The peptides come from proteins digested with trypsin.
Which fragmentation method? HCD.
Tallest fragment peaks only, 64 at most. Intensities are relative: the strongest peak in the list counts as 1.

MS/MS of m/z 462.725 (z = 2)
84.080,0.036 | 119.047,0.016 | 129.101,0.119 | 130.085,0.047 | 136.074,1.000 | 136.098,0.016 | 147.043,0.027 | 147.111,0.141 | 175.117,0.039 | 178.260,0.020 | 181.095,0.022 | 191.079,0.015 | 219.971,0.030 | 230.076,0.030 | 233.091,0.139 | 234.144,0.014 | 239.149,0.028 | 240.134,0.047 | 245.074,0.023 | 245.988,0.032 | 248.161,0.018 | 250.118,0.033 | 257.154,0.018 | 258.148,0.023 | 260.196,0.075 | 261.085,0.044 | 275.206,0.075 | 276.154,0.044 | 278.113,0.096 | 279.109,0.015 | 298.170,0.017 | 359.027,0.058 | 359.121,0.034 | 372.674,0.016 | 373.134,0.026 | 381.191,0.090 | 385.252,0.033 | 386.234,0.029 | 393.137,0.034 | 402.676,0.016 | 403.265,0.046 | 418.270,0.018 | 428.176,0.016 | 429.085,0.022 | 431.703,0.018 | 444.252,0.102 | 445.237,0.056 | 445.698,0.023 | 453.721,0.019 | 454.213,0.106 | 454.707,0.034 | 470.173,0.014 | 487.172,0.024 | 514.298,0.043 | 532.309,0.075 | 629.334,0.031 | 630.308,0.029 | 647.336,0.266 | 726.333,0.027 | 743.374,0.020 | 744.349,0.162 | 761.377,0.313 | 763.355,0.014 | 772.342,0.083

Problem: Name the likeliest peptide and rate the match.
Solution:
- YNDEQKK	very high

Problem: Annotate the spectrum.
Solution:
imm. Y: 136.07
y6: 761.38
y5: 647.34
y6-NH3: 744.35
y1: 147.11
y1-H2O: 129.10
precursor-NH3 2+: 454.21
b2: 278.11
y6 2+: 381.19
y4: 532.31
y2: 275.21
y1-NH3: 130.09
y3: 403.27
b2-NH3: 261.09
y4-H2O: 514.30
imm. K-NH3: 84.08
internal NDE: 359.12
b3: 393.14
a2: 250.12
y3-H2O: 385.25
y5-H2O: 629.33
internal ND: 230.08
y3-NH3: 386.23
y5-NH3: 630.31
internal DEQ: 373.13
y4-NH3 2+: 258.15
y6-H2O: 743.37
precursor-H2O 2+: 453.72
y6-NH3 2+: 372.67

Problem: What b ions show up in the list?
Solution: b2 and b3.

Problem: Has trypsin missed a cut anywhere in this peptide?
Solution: After K6; 1 in total.

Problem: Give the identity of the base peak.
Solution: You are looking at imm. Y at m/z 136.074, which corresponds to the immonium ion of tyrosine.